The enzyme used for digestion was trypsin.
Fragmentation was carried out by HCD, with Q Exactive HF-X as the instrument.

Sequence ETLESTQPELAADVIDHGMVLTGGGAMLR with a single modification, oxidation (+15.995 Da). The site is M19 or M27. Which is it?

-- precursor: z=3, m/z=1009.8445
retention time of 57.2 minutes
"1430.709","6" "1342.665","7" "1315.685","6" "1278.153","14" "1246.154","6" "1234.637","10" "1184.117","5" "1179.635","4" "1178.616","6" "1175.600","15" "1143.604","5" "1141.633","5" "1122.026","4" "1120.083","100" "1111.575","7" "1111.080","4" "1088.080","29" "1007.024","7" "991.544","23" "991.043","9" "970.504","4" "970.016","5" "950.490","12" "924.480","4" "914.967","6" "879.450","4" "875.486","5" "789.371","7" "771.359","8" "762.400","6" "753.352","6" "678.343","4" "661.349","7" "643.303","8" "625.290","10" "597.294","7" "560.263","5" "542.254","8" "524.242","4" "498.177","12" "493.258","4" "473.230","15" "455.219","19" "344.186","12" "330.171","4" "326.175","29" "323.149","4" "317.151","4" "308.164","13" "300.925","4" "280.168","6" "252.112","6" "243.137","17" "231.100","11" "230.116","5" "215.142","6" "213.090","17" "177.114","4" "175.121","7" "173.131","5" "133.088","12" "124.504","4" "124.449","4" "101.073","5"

The signal assigned to y7 at 661.349, y8 at 762.400 and y9 at 875.486 is compatible with M19 and not with M27. ETLESTQPELAADVIDHGM[Oxidation]VLTGGGAMLR, modified at M19.

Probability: 99%
Assignments: 175.121 is y1, 661.349 is y7, 762.400 is y8, 875.486 is y9, 1178.616 is y12, 1315.685 is y13, 1430.709 is y14, 879.450 is y17^2+, 914.967 is y18^2+, 950.490 is y19^2+, 1007.024 is y20^2+, 1120.083 is y22^2+, 1184.117 is y23^2+, 1234.637 is y24^2+, 1278.153 is y25^2+, 1342.665 is y26^2+, 231.100 is b2, 344.186 is b3, 473.230 is b4, 560.263 is b5, 789.371 is b7, 1088.080 is y22-CH4SO^2+, 1111.080 is y22-H2O^2+, 1111.575 is y22-NH3^2+, 1175.600 is y23-NH3^2+, 1246.154 is y25-CH4SO^2+, 213.090 is b2-H2O, 326.175 is b3-H2O, 455.219 is b4-H2O, 542.254 is b5-H2O, 643.303 is b6-H2O, 771.359 is b7-H2O, 215.142 is int. TL, 230.116 is int. TQ, 243.137 is int. LE, 317.151 is int. STQ, 330.171 is int. LES, 597.294 is int. PELAAD, 101.073 is imm. Q